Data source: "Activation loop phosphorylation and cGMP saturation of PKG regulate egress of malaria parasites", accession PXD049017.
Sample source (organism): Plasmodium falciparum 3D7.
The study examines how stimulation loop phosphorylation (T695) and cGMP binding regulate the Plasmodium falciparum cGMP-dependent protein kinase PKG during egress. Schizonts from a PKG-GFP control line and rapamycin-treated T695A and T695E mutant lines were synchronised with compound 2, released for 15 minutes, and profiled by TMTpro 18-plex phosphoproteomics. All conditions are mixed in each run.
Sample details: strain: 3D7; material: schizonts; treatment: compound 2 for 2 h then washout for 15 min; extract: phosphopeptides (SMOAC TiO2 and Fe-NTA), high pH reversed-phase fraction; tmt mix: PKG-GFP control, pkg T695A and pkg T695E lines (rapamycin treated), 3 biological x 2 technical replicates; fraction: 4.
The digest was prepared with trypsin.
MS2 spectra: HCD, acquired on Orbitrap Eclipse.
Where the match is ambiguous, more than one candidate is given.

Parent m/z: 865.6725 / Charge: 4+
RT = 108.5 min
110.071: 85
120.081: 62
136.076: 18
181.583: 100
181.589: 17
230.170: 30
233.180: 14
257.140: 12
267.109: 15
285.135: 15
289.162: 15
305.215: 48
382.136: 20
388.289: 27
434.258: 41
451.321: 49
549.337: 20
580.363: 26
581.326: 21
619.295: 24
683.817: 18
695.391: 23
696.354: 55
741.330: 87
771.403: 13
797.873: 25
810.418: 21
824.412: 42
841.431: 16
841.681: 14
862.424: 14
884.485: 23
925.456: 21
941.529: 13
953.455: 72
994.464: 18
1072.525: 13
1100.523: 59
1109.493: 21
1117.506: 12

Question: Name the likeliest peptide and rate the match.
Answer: [+304.2071]-EFDQEFHEDILLK[+304.2071]DS[+79.9663]DDDEK[+304.2071]
Confidence in the match: very strong

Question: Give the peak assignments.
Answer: 110.071: H immonium, 120.081: F immonium, 257.140: int(FH-CO), 267.109: int(HE), 285.135: int(FH), 305.215: cleaved tag, 382.136: int(HED), 434.258: b1, 451.321: y1, 580.363: y2, 581.326: b2, 619.295: b7++, 683.817: b8++, 695.391: y3, 696.354: b3, 741.330: b9++, 771.403: y8-H3PO4++, 797.873: b10++, 810.418: y4, 824.412: b4, 884.485: y10-H3PO4++, 925.456: a5, 953.455: b5, 994.464: y6-H3PO4, 1072.525: a6, 1100.523: b6, 1109.493: y7-H3PO4

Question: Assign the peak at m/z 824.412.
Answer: m/z 824.412 represents b4, namely the first 4 residues (EFDQ), charge 1+.

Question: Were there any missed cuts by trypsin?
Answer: 1 missed: after K13.

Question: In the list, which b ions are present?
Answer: b1, b2, b3, b4, b5, b6, b7, b8, b9 and b10.

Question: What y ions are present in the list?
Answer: y1, y2, y3 and y4.